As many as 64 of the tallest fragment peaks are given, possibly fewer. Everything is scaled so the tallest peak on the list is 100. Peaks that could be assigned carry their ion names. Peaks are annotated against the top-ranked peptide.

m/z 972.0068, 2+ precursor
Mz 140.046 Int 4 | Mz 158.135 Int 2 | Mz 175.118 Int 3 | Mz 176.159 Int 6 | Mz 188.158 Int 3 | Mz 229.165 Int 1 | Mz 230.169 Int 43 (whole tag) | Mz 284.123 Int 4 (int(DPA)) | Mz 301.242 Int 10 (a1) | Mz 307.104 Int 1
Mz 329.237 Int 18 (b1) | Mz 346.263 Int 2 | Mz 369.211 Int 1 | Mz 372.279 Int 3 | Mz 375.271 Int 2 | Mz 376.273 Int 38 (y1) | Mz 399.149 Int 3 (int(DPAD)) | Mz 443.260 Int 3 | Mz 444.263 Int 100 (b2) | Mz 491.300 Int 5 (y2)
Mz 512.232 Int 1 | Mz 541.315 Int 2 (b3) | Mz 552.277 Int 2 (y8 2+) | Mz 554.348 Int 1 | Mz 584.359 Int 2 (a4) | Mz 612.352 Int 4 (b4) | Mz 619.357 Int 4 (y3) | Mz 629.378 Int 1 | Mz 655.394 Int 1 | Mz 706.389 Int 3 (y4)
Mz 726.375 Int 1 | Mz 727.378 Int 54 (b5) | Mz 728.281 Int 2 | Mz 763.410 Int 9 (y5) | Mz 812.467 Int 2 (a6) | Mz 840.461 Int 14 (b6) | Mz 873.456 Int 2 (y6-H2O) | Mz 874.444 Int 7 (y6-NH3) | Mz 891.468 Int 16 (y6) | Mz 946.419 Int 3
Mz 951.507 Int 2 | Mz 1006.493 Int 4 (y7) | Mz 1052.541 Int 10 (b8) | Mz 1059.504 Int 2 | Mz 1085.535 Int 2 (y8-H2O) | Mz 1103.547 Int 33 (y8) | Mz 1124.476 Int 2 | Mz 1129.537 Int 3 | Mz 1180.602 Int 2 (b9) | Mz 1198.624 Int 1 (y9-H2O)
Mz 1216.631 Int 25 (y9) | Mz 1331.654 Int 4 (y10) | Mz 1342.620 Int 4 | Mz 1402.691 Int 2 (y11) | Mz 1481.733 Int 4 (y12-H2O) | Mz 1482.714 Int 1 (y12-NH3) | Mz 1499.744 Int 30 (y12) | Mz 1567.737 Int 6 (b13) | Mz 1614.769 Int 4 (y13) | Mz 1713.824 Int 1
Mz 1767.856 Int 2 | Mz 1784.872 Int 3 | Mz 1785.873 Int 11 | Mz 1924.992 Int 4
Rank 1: [TMT6plex]-VDPADLPDQGSQDK[TMT6plex] (confidence 0.99)
PTMs: a TMT 6/10/11-plex tag on the N-terminus and a TMT 6/10/11-plex tag on K14
Elemental formula: C77[13C]8H137N19[15N]2O30
Calculated monoisotopic mass: 1942.0049 Da
Intensity explained: 86%
Bonds covered: 13 of 13
Source protein: Complement component C3 (NvC3-1, B9X080)
Measured neutral mass: 1941.999 Da

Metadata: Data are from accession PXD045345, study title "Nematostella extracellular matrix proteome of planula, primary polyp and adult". The sample originates from Nematostella vectensis. Experimental condition: material: decellularized mesoglea (extracellular matrix). The proteins had been digested by trypsin. The mass spectrometer used for acquisition was Q Exactive.